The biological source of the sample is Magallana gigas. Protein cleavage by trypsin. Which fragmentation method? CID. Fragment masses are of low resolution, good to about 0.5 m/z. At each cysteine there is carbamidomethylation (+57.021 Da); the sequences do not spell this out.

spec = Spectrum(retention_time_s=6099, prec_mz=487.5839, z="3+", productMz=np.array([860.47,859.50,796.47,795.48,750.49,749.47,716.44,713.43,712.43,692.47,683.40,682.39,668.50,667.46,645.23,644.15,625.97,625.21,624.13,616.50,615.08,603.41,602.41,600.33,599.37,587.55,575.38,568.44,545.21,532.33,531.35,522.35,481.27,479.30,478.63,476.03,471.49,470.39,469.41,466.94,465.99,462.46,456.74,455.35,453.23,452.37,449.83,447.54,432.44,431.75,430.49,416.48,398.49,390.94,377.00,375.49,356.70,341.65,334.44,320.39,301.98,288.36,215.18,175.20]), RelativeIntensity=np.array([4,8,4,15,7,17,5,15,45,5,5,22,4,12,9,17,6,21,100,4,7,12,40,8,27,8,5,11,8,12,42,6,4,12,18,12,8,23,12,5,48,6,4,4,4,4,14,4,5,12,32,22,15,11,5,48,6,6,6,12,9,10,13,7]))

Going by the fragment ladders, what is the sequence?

Precursor: m/z 487.5839; charge: 3+; neutral mass: 1459.730 Da.

In the y series, reading runs from the C-terminus and begins at water plus a proton (19.018):
y1 175.20: +156.18 = R
y2 288.36: +113.16 = L/I
y3 416.48: +128.12 = K/Q
y4 531.35: +114.87 = D
y5 602.41: +71.06 = A
y6 749.47: +147.06 = F
From the last y ion to the whole peptide (MH+): 711.27 = an unresolved gap

b ladder from the N-terminus, baseline proton = 1.007:
b2 215.18: +214.17 = a gap that may be D + V, or L/I + T (this step gives no order)
b(n) 470.39: +255.21 = a gap that may be R + V (this step gives no order)
b(n) 599.37: +128.98 = E
b(n) 712.43: +113.06 = L/I
b(n) 859.50: +147.07 = F

Combined: [gap 214.17][gap 255.21]ELFAD(K/Q)LR. These steps give only the mass of each gap. Leu and Ile weigh the same, so both are written L.

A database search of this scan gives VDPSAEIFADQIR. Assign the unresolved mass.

The gap of 214.17 is VD, calculated 214.095.
The gap of 255.21 is PSA, calculated 255.122.
The whole peptide comes to 1459.731 Da, against 1459.730 measured.

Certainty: 99%
Labelled peaks: y1 (175.20), b2 (215.18), y2 (288.36), y5^2 (301.98), y6^2 (375.49), y3 (416.48), b8^2 (430.49), y7^2 (431.75), b5-H2O (452.37), b9^2 (465.99), b5 (470.39), b5 M+1 (471.49), y4 (531.35), y4 M+1 (532.33), y10^2 (575.38), b11^2 (587.55), b6 (599.37), b6 M+1 (600.33), y5 (602.41), y5 M+1 (603.41), y11^2 (624.13), b12^2 (644.15), b7 (712.43), b7 M+1 (713.43), y6 (749.47), y6 M+1 (750.49), b8 (859.50), b8 M+1 (860.47)